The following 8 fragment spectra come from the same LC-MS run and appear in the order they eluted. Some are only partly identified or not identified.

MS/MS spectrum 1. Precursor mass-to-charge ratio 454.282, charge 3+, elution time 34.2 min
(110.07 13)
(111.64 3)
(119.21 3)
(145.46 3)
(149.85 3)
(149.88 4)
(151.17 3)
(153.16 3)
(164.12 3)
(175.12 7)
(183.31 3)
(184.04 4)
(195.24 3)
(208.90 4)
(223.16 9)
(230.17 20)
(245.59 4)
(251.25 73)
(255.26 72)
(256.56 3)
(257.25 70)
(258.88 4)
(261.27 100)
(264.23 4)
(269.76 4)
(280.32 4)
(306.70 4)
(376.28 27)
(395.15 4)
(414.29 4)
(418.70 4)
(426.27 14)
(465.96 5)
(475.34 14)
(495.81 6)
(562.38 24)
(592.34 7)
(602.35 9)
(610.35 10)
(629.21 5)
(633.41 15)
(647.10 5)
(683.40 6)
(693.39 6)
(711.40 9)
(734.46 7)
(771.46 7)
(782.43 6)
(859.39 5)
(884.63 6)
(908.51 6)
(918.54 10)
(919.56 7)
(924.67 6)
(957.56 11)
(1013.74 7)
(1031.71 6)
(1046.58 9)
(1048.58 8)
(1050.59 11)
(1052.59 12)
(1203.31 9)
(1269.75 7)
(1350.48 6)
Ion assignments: 376.28 y1 +K[TMT6plex] | 475.34 y2 +V | 562.38 y3 +S | 633.41 y4 +A | 734.46 y5 +T | 918.54 y7 +PS | 426.27 b2-NH3 | 610.35 b4-NH3 | 711.40 b5-NH3 | 782.43 b6-NH3 | 230.17 whole tag
Match: [TMT6plex]-GRPSTASVK[TMT6plex], 98%
PTMs: a TMT 6/10/11-plex tag on the N-terminus and a TMT 6/10/11-plex tag on K9 | Formula: C53[13C]8H107N15[15N]2O17 | Protein match: Myosin I (MGAL_10B069192, A0A8B6C3L8) | Order not shown by the fragments: G1-R2, P3-S4

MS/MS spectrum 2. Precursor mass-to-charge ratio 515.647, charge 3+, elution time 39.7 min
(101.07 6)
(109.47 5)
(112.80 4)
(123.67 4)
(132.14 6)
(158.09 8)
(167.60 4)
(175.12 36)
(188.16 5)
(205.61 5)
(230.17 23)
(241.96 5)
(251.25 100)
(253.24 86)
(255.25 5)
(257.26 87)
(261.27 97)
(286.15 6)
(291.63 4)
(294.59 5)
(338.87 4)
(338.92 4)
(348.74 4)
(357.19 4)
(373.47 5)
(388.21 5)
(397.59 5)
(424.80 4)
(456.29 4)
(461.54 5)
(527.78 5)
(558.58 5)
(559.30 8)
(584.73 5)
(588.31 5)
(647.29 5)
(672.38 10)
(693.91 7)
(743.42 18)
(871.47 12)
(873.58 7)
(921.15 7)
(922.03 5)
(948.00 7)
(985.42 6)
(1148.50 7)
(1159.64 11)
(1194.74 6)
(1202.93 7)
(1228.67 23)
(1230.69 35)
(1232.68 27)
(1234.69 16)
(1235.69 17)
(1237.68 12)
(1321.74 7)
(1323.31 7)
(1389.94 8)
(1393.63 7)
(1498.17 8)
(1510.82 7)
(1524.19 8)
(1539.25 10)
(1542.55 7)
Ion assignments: 175.12 y1 +R | 559.30 y5 | 672.38 y6 +I | 743.42 y7 +A | 871.47 y8 +Q | 158.09 y1-NH3 | 286.15 y2-NH3 | 357.19 y3-NH3 | 101.07 immonium Q | 230.17 whole tag
Match: [TMT6plex]-SK[TMT6plex]QAINAAQR, 90%
PTMs: a TMT 6/10/11-plex tag on the N-terminus and a TMT 6/10/11-plex tag on K2 | Formula: C60[13C]8H119N19[15N]2O19 | Protein match: Putative transcription factor (MGAL_10B005941, A0A8B6G567) | Order not shown by the fragments: S1-K2, N6-Q9

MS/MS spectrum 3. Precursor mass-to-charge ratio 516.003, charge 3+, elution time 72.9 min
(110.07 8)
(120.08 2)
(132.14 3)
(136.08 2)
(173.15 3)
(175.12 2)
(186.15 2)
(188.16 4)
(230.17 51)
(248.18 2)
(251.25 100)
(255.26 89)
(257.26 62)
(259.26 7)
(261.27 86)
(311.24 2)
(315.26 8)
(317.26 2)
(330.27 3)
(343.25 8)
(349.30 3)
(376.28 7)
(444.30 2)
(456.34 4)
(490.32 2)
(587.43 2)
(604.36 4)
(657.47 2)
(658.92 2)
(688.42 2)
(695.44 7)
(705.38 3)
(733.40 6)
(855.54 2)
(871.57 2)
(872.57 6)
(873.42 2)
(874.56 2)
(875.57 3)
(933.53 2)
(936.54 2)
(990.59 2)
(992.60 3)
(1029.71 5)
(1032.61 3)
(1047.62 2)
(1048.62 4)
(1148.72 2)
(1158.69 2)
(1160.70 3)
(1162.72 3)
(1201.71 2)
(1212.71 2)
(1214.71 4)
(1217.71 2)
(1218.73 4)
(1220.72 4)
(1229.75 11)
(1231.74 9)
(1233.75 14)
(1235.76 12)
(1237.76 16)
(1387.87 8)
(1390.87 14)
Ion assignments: 376.28 y1 +K[TMT6plex] | 490.32 y3 +GG | 604.36 y4 +N | 733.40 y5 +E | 343.25 b1 +[TMT6plex]-L | 456.34 b2 +L | 315.26 a1 | 230.17 whole tag
Match: [TMT6plex]-LLK[TMT6plex]ENGGK[TMT6plex], 90%
PTMs: a TMT 6/10/11-plex tag on the N-terminus, a TMT 6/10/11-plex tag on K3 and a TMT 6/10/11-plex tag on K8 | Formula: C61[13C]12H127N14[15N]3O18 | Order not shown by the fragments: none

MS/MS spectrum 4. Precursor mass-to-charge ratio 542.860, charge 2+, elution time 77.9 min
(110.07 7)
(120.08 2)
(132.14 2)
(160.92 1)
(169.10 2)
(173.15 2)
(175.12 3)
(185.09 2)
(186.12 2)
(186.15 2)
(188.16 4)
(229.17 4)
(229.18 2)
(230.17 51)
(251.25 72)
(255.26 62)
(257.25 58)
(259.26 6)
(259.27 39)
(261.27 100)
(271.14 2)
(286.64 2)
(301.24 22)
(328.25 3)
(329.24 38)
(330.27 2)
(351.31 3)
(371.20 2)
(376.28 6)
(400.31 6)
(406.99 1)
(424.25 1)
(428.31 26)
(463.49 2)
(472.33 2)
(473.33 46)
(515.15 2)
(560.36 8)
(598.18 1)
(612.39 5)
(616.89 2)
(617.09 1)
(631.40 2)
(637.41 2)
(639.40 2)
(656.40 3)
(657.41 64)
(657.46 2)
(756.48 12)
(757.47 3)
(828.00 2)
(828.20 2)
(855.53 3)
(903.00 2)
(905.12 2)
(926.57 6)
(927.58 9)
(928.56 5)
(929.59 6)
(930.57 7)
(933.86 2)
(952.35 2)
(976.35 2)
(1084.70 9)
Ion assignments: none made
Match: none found

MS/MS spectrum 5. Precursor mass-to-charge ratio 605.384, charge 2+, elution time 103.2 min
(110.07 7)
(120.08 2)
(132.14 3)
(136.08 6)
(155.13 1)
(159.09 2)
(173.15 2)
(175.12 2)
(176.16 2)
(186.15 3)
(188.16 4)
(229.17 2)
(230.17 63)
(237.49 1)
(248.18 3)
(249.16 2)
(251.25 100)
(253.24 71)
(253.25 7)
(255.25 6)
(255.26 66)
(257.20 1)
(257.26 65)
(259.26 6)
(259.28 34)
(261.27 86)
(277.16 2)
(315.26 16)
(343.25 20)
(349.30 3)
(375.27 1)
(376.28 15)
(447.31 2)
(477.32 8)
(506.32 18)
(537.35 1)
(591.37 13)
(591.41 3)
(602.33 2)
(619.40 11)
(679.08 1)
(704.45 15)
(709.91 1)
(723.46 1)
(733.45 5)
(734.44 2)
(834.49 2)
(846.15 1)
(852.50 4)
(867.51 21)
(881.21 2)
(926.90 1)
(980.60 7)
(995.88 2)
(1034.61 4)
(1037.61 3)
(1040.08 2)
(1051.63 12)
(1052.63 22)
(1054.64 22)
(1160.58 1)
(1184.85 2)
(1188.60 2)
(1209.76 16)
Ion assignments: none made
Match: unknown

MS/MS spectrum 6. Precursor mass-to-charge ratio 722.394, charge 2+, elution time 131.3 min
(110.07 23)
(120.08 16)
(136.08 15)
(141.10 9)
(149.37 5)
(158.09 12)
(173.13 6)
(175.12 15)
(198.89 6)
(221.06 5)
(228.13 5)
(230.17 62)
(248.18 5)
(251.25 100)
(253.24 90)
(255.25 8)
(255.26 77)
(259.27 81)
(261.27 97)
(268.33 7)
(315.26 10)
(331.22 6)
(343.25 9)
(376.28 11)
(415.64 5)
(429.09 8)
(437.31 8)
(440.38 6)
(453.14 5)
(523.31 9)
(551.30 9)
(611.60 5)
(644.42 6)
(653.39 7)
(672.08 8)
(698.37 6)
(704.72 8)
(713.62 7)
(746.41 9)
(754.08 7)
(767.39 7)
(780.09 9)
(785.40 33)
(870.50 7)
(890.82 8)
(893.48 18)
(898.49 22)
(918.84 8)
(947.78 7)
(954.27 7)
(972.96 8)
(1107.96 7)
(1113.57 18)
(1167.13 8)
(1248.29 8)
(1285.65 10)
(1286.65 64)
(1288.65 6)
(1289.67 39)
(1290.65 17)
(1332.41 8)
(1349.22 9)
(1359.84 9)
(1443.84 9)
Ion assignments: 175.12 y1 +R | 746.41 y7 | 893.48 y8 +F | 1113.57 y10 +GY | 331.22 b1 +[TMT6plex]-T | 551.30 b3 +GY | 698.37 b4 +F | 785.40 b5 +S | 898.49 b6 +I | 158.09 y1-NH3 | 767.39 b5-H2O | 523.31 a3 | 870.50 a6 | 120.08 immonium F | 136.08 immonium Y | 230.17 whole tag
Match: [TMT6plex]-TGYFSIINSGR, 90%
PTMs: a TMT 6/10/11-plex tag on the N-terminus | Formula: C62[13C]4H103N16[15N]O19 | Protein match: Zonadhesin (MGAL_10B036615, A0A8B6D481) | Order not shown by the fragments: G2-Y3, I7-G10

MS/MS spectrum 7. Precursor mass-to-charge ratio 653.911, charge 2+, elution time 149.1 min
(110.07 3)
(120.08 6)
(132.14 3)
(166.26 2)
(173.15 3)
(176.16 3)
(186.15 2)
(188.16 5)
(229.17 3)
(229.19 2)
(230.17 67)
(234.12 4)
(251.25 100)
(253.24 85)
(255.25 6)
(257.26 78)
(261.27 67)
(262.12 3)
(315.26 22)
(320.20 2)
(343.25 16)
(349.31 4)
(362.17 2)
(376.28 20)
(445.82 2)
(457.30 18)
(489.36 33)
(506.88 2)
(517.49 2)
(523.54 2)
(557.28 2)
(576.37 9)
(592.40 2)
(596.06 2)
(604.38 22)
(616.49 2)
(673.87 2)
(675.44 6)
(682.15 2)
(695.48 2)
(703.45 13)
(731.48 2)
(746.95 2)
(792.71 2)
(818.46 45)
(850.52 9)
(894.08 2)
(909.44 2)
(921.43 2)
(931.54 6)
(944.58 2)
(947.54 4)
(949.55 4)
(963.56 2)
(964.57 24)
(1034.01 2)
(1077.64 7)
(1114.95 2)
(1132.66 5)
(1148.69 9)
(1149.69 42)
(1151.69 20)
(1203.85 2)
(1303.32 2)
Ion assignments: 376.28 y1 +K[TMT6plex] | 489.36 y2 +L | 850.52 y5 +FVD | 964.57 y6 +N | 343.25 b1 +[TMT6plex]-I | 457.30 b2 +N | 818.46 b5 +FVD | 931.54 b6 +L | 947.54 y6-NH3 | 315.26 a1 | 576.37 a3 | 362.17 int(FVD) | 120.08 immonium F | 230.17 whole tag
Match: [TMT6plex]-INFVDLK[TMT6plex], 90%
PTMs: a TMT 6/10/11-plex tag on the N-terminus and a TMT 6/10/11-plex tag on K7 | Formula: C56[13C]8H105N11[15N]2O15 | Order not shown by the fragments: F3-D5

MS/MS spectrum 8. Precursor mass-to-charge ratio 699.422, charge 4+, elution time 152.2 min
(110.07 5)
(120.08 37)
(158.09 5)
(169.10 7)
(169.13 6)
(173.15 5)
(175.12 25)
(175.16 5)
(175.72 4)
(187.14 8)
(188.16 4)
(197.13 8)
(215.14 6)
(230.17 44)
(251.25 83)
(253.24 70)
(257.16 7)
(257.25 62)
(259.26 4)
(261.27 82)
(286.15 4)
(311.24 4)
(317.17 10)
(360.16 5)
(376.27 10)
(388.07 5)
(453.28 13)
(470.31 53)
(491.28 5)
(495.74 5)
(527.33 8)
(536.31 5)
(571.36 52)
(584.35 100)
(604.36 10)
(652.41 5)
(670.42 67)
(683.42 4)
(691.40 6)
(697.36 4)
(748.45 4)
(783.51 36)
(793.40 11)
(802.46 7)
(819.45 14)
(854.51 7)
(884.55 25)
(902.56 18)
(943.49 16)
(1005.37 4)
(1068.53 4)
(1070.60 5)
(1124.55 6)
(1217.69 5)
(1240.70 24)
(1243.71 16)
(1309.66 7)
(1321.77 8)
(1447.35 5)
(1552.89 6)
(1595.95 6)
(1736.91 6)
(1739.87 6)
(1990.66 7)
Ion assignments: 175.12 y1 +R | 470.31 y4 +PVV | 571.36 y5 +T | 670.42 y6 +V | 783.51 y7 +L | 884.55 y8 +T | 1217.69 y11 +EGF | 683.42 b5++ | 158.09 y1-NH3 | 257.16 y2-NH3 | 453.28 y4-NH3 | 652.41 y6-H2O | 536.31 y10-NH3++ | 120.08 immonium F | 230.17 whole tag
Match: [TMT6plex]-YK[TMT6plex]K[TMT6plex]EEIVEGFTLVTPVVR, 90%
PTMs: a TMT 6/10/11-plex tag on the N-terminus, a TMT 6/10/11-plex tag on K2 and a TMT 6/10/11-plex tag on K3 | Formula: C122[13C]12H219N26[15N]3O34 | Protein match: Ras GTPase-activating protein 1 (MGAL_10B047925, A0A8B6GMW1) | Order not shown by the fragments: Y1-E5, I6-V7, E8-F10, P15-V17

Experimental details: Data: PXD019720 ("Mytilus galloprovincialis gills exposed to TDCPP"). The analysed material came from Mytilus galloprovincialis. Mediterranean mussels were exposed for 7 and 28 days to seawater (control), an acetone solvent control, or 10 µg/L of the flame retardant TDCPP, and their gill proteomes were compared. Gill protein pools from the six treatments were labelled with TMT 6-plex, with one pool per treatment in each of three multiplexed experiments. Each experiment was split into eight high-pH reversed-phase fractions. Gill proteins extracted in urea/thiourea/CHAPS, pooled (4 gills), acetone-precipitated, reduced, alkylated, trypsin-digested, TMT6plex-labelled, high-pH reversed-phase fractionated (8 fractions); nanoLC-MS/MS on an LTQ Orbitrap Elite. The sample: run type: fraction series; material: gills; mixed conditions: control, solvent control (acetone) and TDCPP 10 µg/L at 7 and 28 days; extract: high pH reversed-phase peptide fraction; fraction: fraction 7. For digestion, trypsin was used. Instrument: LTQ Orbitrap Elite.